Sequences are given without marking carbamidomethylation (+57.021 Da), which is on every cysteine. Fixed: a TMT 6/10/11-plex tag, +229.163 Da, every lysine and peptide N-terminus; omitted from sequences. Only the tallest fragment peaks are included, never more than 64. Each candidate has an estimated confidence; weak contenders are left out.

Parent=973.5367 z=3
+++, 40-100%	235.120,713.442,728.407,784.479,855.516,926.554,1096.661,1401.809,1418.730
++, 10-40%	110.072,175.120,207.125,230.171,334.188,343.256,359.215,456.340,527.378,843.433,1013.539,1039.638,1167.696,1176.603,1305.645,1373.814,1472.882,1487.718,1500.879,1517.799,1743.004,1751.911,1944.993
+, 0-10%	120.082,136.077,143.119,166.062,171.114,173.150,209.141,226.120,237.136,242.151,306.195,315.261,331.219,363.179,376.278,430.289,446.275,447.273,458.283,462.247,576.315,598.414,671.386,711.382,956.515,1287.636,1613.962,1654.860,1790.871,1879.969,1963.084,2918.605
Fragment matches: 175.120 (y(1)) | 446.275 (y(4)) | 671.386 (y(7)) | 728.407 (y(8)) | 843.433 (y(9)) | 956.515 (y(10)) | 1013.539 (y(11)) | 1176.603 (y(12)) | 1305.645 (y(13)) | 1418.730 (y(14)) | 1517.799 (y(15)) | 1654.860 (y(16)) | 1751.911 (y(17)) | 1879.969 (y(19)) | 343.256 (b(1)) | 456.340 (b(2)) | 527.378 (b(3)) | 598.414 (b(4)) | 713.442 (b(5)) | 784.479 (b(6)) | 855.516 (b(7)) | 926.554 (b(8)) | 1039.638 (b(9)) | 1096.661 (b(10)) | 1167.696 (b(11)) | 1401.809 (b(13)) | 1500.879 (b(14)) | 1613.962 (b(15)) | 1743.004 (b(16)) | 1963.084 (b(18)) | 711.382 (y(8)-NH3) | 1287.636 (y(13)-H2O) | 315.261 (a(1)) | 1373.814 (a(13)) | 1472.882 (a(14)) | 2918.605 (precursor) | 143.119 (IG-CO internal) | 171.114 (IG internal) | 207.125 (PH-CO internal) | 209.141 (HV-CO internal) | 226.120 (GAP internal) | 235.120 (PH internal) | 237.136 (HV internal) | 242.151 (AIG internal) | 334.188 (PHV internal) | 363.179 (GAPH internal) | 447.273 (PHVI internal) | 576.315 (PHVIE internal) | 110.072 (imm H) | 136.077 (imm Y) | 230.171 (whole tag)
Interpretation: LLAADAAAIGAPHVIEYGIDGPGAATVR
Chance of being right: 99%
Elemental formula: C128[13C]4H213N34[15N]O39; Theoretical neutral mass: 2917.5864 Da; Error: +0.6 ppm; Explained intensity: 92%; Species: Cupriavidus necator; Observed mass: 2917.588 Da; Stretches of unproven order: P22-A24, A25-V27

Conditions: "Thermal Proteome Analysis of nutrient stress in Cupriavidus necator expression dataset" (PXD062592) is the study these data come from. The sample analysed here came from Cupriavidus necator H16. Experimental condition: strain: H16; material: cells. Digested with trypsin. Data acquired on Q Exactive. Fragments with a clear isotope pattern were recalculated as singly charged ions.